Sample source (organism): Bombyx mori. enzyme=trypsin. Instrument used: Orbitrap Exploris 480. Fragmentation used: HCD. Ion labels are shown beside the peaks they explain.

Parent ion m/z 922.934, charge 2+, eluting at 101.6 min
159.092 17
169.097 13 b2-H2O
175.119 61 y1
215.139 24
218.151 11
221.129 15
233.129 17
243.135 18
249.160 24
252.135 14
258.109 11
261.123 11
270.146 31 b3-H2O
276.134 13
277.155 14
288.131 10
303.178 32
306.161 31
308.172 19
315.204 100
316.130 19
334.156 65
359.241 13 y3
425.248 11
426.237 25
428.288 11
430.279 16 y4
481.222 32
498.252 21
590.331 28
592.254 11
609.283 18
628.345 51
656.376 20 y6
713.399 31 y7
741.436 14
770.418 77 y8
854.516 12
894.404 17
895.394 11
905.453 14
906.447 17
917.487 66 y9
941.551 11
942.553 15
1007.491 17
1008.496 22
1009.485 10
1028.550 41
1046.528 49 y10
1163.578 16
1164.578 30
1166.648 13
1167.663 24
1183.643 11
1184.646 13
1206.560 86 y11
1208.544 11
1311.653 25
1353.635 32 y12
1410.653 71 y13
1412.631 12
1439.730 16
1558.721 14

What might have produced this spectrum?
VSTFGFC[+57.0215]EFGGPEAALR (prob. 0.99)